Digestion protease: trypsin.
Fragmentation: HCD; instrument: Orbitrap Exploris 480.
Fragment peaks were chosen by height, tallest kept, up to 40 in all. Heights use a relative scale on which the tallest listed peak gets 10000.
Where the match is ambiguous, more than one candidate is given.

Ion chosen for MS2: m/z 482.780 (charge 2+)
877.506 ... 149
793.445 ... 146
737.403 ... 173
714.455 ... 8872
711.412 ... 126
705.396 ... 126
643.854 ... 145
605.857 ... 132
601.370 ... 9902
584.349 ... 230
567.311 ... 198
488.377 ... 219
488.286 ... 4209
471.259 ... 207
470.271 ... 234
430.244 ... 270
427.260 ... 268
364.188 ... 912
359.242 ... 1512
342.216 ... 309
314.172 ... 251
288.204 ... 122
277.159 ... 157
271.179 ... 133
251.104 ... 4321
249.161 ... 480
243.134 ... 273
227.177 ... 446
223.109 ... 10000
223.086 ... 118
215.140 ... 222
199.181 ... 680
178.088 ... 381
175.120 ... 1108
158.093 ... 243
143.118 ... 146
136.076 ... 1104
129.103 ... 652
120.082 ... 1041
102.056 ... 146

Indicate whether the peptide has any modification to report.
No, there is none to report.

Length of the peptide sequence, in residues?
8 amino acid residues.

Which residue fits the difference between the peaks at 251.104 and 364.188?
The spacing of 113.084 matches leucine or isoleucine (L/I), whose residue mass is 113.084.

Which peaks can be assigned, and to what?
mz,ion
175.120,y1 +R
288.204,y2 +L
359.242,y3 +A
488.286,y4 +E
601.370,y5 +L
714.455,y6 +I
251.104,b2 +SY
364.188,b3 +I
158.093,y1-NH3
271.179,y2-NH3
342.216,y3-NH3
470.271,y4-H2O
471.259,y4-NH3
584.349,y5-NH3
223.109,a2
199.181,int(IL-CO)
215.140,int(LE-CO)
227.177,int(IL)
243.134,int(LE)
249.161,int(YI-CO)
277.159,int(YI)
314.172,int(LEA)
427.260,int(ILEA)
102.056,imm E
136.076,imm Y

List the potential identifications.
#1 SYILEALR, very high, 99%

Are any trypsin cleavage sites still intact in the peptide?
None were missed.

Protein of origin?
Homoserine dehydrogenase (DEACI_0775, A0A8S0WYT0), residues 87 to 94.

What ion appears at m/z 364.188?
What appears at m/z 364.188 is b3, namely the first 3 residues (SYI), charge 1+.